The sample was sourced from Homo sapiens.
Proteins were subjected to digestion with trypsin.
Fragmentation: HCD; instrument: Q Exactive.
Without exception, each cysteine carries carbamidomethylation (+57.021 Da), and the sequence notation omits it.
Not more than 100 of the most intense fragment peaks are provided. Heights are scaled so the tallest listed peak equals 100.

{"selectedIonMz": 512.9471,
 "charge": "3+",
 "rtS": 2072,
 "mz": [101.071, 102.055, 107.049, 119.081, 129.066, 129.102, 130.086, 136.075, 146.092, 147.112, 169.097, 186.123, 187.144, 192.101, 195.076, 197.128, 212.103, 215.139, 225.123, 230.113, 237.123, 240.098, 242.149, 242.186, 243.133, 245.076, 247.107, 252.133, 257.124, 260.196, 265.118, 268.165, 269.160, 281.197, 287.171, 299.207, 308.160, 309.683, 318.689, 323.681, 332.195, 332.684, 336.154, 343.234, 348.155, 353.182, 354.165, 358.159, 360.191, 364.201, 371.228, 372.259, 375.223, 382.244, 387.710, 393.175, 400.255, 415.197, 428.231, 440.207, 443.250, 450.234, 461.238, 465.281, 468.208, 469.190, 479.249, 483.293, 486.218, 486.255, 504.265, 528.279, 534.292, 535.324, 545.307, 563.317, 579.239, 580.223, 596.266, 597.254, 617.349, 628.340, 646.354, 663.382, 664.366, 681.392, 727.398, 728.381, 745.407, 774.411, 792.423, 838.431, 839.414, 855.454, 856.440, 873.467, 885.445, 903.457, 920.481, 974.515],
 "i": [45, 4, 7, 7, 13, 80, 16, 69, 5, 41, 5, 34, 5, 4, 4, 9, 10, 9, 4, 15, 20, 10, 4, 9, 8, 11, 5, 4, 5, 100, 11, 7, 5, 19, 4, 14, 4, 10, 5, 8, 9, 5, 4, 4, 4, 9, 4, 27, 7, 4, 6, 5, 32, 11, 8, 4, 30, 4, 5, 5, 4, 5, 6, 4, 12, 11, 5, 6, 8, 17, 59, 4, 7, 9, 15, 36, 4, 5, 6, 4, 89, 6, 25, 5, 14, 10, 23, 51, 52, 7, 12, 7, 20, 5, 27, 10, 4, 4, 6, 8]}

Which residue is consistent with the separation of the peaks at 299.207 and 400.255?
The residue mass of threonine (T) is 101.048, which matches the gap of 101.048.

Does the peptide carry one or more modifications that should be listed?
The answer is no.

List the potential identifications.
GKLTYTQQLEDLK
Match confidence: almost certain

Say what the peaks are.
101.071 imm(Q) | 102.055 imm(E) | 129.102 y1-H2O | 130.086 y1-NH3 | 136.075 imm(Y) | 147.112 y1 | 169.097 b2-NH3 | 186.123 b2 | 187.144 internal LT-CO | 197.128 internal LT-H2O | 212.103 internal TQ-H2O | 215.139 internal LT | 225.123 internal LE-H2O | 230.113 internal TQ | 237.123 internal TY-CO | 242.149 internal QL | 242.186 y2-H2O | 243.133 internal LE | 245.076 internal ED | 247.107 internal TY-H2O | 257.124 internal QQ | 260.196 y2 | 265.118 internal TY | 281.197 b3-H2O | 299.207 b3 | 323.681 b6-H2O++ | 332.684 b6++ | 343.234 internal KLT | 358.159 internal LED | 364.201 y6-H2O++ | 372.259 a4 | 375.223 y3 | 382.244 b4-H2O | 387.710 b7-H2O++ | 393.175 internal YTQ | 400.255 b4 | 428.231 y7-H2O++ | 479.249 y8-NH3++ | 486.218 internal QLED | 486.255 y4-H2O | 504.265 y4 | 535.324 a5 | 545.307 b5-H2O | 563.317 b5 | 617.349 y5 | 646.354 b6-H2O | 664.366 b6 | 727.398 y6-H2O | 728.381 y6-NH3 | 745.407 y6 | 774.411 b7-H2O | 792.423 b7 | 855.454 y7-H2O | 856.440 y7-NH3 | 873.467 y7 | 903.457 b8-NH3 | 920.481 b8 | 974.515 y8

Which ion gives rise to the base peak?
Ion y2 is the peak at m/z 260.196: the last 2 residues (LK), charge 1+.